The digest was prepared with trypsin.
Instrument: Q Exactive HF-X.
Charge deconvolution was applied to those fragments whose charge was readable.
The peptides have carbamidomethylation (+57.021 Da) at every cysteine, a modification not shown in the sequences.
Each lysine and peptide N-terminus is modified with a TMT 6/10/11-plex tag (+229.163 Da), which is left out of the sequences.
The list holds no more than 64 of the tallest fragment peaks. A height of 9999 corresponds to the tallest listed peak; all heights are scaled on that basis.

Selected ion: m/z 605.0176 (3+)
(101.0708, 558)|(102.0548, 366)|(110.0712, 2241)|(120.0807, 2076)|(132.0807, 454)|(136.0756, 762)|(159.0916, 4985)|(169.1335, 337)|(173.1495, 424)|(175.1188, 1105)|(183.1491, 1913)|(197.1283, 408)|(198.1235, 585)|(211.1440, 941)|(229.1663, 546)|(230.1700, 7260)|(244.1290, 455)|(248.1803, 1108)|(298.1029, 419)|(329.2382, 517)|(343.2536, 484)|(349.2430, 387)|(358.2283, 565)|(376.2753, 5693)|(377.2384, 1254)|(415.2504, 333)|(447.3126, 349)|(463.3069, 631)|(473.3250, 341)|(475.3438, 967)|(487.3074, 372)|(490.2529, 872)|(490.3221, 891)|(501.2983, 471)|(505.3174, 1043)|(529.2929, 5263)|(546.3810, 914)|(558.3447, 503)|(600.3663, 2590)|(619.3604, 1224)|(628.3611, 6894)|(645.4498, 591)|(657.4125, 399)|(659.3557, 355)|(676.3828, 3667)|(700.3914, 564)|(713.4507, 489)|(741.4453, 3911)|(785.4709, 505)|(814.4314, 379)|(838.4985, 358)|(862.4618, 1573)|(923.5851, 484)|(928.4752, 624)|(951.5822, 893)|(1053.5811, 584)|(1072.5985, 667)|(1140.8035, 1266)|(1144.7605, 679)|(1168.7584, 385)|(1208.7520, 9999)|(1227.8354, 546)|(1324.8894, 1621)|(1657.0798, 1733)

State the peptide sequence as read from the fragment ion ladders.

The uncharged mass of the precursor at m/z 605.0176 (3+) is 1812.031 Da.

In the y series, reading runs from the C-terminus and begins at water plus a proton (19.018):
y1 376.2753: +357.2575 = K(+229.16)
y2 505.3174: +129.0421 = E
y3 619.3604: +114.0430 = N
y4 676.3828: +57.0224 = G
y5 862.4618: +186.0790 = W
y7 1072.5985: +210.1367 = possibly L/I + P (order not shown)
Subtracting the last y ion from MH+: 740.44 = a gap that this step does not resolve

b series, read from the N-terminus, starting from a proton (1.007):
b1 358.2283: +357.2210 = Q with the terminal +229.16
b2 415.2504: +57.0221 = G
b3 529.2929: +114.0425 = N
b4 628.3611: +99.0682 = V
b5 741.4453: +113.0842 = L/I
b6 838.4985: +97.0532 = P
b7 951.5822: +113.0837 = L/I

Assigned peptide QGNVLPLWGNEK, theoretical mass 1812.030 Da. These steps cannot tell L from I.

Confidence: confident
Ions assigned: y1 = 376.28; y2 = 505.32; y3 = 619.36; y4 = 676.38; y5 = 862.46; y7 = 1072.60; b1 = 358.23; b2 = 415.25; b3 = 529.29; b4 = 628.36; b5 = 741.45; b6 = 838.50; b7 = 951.58; y2-H2O = 487.31; y4-NH3 = 659.36; a3 = 501.30; a4 = 600.37; a5 = 713.45; a7 = 923.59; int LP-CO = 183.15; int LP = 211.14; imm Q = 101.07; imm E = 102.05; imm W = 159.09; cleaved tag = 230.17